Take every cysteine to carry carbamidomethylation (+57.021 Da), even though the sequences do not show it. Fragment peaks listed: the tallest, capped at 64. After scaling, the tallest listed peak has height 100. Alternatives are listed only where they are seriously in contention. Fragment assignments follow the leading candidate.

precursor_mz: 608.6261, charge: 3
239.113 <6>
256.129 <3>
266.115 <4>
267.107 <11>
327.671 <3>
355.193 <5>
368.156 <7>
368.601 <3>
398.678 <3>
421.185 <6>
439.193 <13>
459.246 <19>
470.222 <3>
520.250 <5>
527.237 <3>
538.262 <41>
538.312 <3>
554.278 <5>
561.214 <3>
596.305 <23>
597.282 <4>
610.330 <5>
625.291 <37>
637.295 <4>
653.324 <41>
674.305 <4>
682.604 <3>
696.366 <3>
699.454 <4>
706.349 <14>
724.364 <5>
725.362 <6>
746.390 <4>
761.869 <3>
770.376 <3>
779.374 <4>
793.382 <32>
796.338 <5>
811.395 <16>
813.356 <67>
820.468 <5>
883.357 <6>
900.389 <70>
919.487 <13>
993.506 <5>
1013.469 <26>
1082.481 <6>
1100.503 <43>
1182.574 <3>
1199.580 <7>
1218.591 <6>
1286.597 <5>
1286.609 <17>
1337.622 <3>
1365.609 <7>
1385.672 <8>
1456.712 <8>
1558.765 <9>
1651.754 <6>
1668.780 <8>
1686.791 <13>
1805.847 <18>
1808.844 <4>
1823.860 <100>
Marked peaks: 459.246: y3, 596.305: y4, 653.324: y5, 813.356: y6, 900.389: y7, 1013.469: y8, 1100.503: y9, 1199.580: y10, 1286.609: y11, 1385.672: y12, 1456.712: y13, 779.374: y14^2, 1686.791: y15, 267.107: b2, 368.156: b3, 439.193: b4, 538.262: b5, 625.291: b6, 724.364: b7, 811.395: b8, 1365.609: b13, 796.338: y6-NH3, 883.357: y7-NH3, 1082.481: y9-H2O, 770.376: y14-H2O^2, 1668.780: y15-H2O, 421.185: b4-H2O, 520.250: b5-H2O, 706.349: b7-H2O, 793.382: b8-H2O, 993.506: b10-H2O, 674.305: b13-H2O^2, 239.113: a2, 696.366: a7, 1337.622: a13, 1823.860: prec
Leading candidate: HETAVSVSLSCGHFHR, probability 0.99
Modifications: only the fixed ones; Error: +1.7 ppm; Matched intensity: 83%; Backbone bonds with an ion: 13 of 15; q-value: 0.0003; From protein: Phospholipid-transporting ATPase IF (Atp11b, Q6DFW5); Residues: 709-724; Taxon: Mus musculus; Neutral mass: 1822.856 Da; Order taken from the database: F14-R16

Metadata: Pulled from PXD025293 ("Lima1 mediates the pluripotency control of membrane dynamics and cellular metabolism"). The sample was obtained from Mus musculus. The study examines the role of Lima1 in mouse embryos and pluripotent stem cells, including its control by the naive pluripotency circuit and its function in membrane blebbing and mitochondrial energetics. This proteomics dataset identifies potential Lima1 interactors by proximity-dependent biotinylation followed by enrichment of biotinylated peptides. Sample details: treatment: proximity-dependent biotinylation of Lima1 interactors; extract: anti-biotin antibody enrichment of biotinylated peptides. Protein digestion was performed with trypsin. Spectrometer: timsTOF Pro. The peak lists were processed by MaxQuant, which moves fragments of known charge to their 1+ m/z.